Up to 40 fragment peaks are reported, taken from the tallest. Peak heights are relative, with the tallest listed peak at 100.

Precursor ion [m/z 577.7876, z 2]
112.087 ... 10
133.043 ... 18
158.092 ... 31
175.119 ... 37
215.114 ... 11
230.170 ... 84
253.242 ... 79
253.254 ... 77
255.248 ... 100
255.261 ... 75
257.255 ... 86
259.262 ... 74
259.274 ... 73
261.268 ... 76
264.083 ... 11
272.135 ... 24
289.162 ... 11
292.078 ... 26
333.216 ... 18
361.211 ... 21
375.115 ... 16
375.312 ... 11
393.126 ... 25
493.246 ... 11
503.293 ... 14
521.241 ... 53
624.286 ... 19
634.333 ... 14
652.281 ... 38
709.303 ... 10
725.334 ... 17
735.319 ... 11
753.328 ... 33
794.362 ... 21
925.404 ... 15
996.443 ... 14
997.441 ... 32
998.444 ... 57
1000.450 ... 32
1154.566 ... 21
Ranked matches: {"[+229.1629]-MC[+57.0215]MTLGGR": 0.99}
PTMs: a TMT 6/10/11-plex tag on the N-terminus and carbamidomethylation on C2
Formula: C43[13C]4H84N13[15N]O13S3
Precursor mass error: -0.2 ppm
Share of listed intensity explained: 40%
Backbone bonds with an ion: 6 of 7
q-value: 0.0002
From protein: AFG3 family protein (MGAL_10B040840, A0A8B6DJM9)
Neutral mass: 1153.561 Da
Order not fixed by the main ion series: none
Assigned peaks:
112.087,immonium R-NH3
133.043,immonium C(cam)
158.092,y1-NH3
175.119,y1
215.114,y2-NH3
230.170,whole tag
272.135,y3-NH3
289.162,y3
333.216,a1
361.211,b1
375.115,internal-C[+57.0215]MT-H2O
393.126,internal-C[+57.0215]MT
493.246,a2
503.293,y5
521.241,b2
624.286,a3
634.333,y6
652.281,b3
725.334,a4
735.319,b4-H2O
753.328,b4
794.362,y7
1154.566,parent

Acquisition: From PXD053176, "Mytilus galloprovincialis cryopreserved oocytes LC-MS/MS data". Derived from Mytilus galloprovincialis. Conditions of this sample: material: oocytes; multiplexed conditions: seawater control, DMSO 1.5 M, ethylene glycol 1.5 M, each cryoprotectant with flash freezing or monitored slow freezing; fraction: 7. Proteins were cut into peptides with trypsin. MS instrument: LTQ Orbitrap Elite.